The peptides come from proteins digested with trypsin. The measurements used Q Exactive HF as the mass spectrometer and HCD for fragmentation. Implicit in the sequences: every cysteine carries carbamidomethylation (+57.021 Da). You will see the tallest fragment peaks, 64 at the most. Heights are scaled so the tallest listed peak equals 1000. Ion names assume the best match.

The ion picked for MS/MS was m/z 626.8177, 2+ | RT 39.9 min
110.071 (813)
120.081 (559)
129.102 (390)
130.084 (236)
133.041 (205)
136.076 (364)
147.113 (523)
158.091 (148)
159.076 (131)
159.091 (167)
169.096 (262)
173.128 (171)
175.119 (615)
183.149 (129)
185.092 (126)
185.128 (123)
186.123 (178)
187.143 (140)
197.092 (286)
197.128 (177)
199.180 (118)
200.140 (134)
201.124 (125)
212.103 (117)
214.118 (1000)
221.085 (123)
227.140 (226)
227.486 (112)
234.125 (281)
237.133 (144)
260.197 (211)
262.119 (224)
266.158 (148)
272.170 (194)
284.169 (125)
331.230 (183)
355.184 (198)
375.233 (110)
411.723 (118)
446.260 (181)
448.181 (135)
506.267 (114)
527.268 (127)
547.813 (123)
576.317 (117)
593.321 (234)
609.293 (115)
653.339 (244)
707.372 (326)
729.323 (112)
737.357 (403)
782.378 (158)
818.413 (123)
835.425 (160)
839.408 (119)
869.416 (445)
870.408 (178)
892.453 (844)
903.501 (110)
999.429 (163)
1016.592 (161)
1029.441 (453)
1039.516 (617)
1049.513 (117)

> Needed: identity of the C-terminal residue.
K, lysine.

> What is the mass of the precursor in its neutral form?
1251.621 Da, obtained as 2 × (m/z − 1.00728).

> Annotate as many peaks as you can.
[(147.11, "y1"), (260.20, "y2"), (331.23, "y3"), (446.26, "y4"), (593.32, "y5"), (707.37, "y6"), (835.43, "y7"), (892.45, "y8"), (1039.52, "y9"), (214.12, "b2"), (129.10, "y1-18"), (130.08, "y1-17"), (818.41, "y7-17"), (197.09, "b2-17"), (186.12, "a2"), (448.18, "internal NFDA"), (120.08, "immonium F")]

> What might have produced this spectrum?
VNFGQNFDALK 99%

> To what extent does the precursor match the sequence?
Theoretical m/z 626.8197; mass error -3.1 ppm.

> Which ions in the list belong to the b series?
b2.

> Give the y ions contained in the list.
y1, y2, y3, y4, y5, y6, y7, y8 and y9.